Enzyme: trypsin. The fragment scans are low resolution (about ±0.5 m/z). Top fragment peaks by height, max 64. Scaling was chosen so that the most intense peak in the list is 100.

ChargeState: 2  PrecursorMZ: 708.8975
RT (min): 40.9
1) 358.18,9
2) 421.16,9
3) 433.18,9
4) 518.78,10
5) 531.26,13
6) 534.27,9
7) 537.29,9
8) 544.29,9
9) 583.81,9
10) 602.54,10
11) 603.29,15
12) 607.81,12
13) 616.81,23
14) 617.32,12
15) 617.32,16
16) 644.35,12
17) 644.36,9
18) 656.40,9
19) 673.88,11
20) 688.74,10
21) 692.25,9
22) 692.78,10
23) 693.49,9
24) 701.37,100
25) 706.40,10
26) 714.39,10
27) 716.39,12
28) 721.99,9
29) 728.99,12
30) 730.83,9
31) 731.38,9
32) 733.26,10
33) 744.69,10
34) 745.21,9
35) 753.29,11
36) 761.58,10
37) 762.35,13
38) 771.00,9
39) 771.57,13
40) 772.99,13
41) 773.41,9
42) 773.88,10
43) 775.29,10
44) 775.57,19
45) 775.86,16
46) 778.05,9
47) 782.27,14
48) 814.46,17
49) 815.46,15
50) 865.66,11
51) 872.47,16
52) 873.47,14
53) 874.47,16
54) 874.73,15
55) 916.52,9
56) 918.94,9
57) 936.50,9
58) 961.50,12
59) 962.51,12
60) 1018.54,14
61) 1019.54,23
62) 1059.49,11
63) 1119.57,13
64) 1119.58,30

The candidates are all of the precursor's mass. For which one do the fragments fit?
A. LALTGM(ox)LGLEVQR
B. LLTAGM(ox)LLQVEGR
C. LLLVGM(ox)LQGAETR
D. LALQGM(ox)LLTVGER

A fits best.

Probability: 99%
Peak assignments:
- y6, 701.37
- y10, 1119.58
- y11 2+, 616.81
- y7, 814.46
- b6, 603.29
- y9, 1018.54
- y4, 531.26
- b7, 716.39
- y5, 644.35
- y8, 961.50
- b8, 773.41